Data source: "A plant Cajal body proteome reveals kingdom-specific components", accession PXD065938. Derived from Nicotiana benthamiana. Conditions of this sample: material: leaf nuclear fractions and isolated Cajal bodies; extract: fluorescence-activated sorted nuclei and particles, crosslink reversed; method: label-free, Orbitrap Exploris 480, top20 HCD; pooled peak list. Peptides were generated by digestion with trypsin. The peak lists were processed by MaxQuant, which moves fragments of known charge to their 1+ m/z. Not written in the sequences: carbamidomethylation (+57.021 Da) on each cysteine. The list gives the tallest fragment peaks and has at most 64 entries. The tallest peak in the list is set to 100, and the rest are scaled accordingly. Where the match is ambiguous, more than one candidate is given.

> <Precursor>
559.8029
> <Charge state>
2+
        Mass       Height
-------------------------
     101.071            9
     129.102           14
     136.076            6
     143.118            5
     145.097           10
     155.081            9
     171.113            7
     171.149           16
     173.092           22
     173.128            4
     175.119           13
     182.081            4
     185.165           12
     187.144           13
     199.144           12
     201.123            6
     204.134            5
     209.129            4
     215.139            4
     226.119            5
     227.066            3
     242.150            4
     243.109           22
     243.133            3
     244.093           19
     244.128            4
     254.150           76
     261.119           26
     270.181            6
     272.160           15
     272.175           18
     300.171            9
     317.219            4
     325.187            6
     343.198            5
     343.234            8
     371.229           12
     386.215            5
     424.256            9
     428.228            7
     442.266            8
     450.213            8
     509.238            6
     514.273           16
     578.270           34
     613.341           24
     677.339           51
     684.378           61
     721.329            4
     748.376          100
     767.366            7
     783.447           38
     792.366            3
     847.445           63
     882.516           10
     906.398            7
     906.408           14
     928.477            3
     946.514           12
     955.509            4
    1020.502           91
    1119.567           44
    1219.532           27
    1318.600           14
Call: ATVVAVQQM[Oxidation]R
Posterior probability: 99%
Not ruled out: -
Modified residues: oxidation on M9
Precursor error: -0.1 ppm
Explained intensity: 61%
Cleavages seen: 7 of 9
Observed mass: 1117.591 Da
Residues whose order the peaks leave open: A1-T2, Q8-M9
Peaks accounted for: 101.071 is imm Q; 143.118 is internal VA-28; 145.097 is a2; 155.081 is b2-18; 171.113 is internal VA; 171.149 is internal VV-28; 173.092 is b2; 173.128 is internal TV-28; 175.119 is y1; 199.144 is internal VV; 201.123 is internal TV; 254.150 is b3-18; 270.181 is internal VVA; 272.160 is b3; 343.234 is a4; 371.229 is b4; 386.215 is y3-64; 424.256 is b5-18; 442.266 is b5; 450.213 is y3; 514.273 is y4-64; 578.270 is y4; 613.341 is y5-64; 677.339 is y5; 684.378 is y6-64; 748.376 is y6; 783.447 is y7-64; 847.445 is y7; 882.516 is y8-64; 946.514 is y8